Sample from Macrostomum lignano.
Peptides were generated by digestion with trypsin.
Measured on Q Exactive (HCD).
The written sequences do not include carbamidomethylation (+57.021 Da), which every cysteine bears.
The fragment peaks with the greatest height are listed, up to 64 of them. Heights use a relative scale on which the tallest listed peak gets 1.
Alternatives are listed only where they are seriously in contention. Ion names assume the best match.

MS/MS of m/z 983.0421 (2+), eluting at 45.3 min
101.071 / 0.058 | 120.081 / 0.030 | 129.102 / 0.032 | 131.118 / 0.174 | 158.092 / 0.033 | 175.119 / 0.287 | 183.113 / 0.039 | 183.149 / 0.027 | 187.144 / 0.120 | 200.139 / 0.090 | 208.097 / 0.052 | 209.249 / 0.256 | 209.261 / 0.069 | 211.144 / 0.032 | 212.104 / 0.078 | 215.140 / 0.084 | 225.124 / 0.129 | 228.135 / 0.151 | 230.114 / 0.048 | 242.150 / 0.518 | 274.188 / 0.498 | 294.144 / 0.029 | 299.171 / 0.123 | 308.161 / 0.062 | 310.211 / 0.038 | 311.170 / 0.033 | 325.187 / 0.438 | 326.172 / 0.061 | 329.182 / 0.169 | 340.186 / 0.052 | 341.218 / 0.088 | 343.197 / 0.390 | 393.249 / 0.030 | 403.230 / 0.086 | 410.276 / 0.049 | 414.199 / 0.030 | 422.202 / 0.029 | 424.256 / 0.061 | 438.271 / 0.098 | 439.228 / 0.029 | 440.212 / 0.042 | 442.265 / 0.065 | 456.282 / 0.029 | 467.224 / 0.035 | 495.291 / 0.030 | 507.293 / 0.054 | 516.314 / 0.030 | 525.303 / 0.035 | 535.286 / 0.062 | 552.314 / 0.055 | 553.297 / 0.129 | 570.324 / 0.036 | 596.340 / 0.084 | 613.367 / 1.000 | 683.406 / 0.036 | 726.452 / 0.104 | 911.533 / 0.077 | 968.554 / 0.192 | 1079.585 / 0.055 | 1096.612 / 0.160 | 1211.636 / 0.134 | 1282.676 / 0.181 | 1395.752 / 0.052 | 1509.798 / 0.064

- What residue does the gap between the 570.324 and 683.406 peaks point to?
  Here the gap is 113.082, a match for leucine or isoleucine (L/I) with its residue mass of 113.084.

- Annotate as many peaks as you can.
  y1 +R 175.12
y2 +V 274.19
y3 +E 403.23
y4 +L 516.31
y5 +P 613.37
y6 +I 726.45
y8 +GQ 911.53
y9 +G 968.55
y10 +Q 1096.61
y11 +D 1211.64
y12 +A 1282.68
y13 +L 1395.75
y14 +N 1509.80
b2 +LQ 242.15
b3 +T 343.20
b4 +I 456.28
b5 +N 570.32
b6 +L 683.41
y1-17 158.09
y5-17 596.34
y10-17 1079.59
b2-17 225.12
b3-18 325.19
b3-17 326.17
b4-18 438.27
b5-18 552.31
b5-17 553.30
int. IP-28 183.15
int. TI-28 187.14
int. IN-28 200.14
int. IP 211.14
int. QT-18 212.10
int. TI 215.14
int. IN 228.14
int. QT 230.11
int. NLA 299.17
int. TIN-18 311.17
int. TIN 329.18
int. PLE 340.19
int. INL 341.22
int. NLAD 414.20
int. TINL 442.27
imm(Q) 101.07

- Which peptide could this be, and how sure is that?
  LQTINLADQGGQIPLEVR
Probability correct: 99%

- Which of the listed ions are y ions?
  y1, y2, y3, y4, y5, y6, y8, y9, y10, y11, y12, y13 and y14.

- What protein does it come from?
  Methanethiol oxidase (A0A1I8HDK9), residues 236 to 253; number of other genes with the same peptide: 2.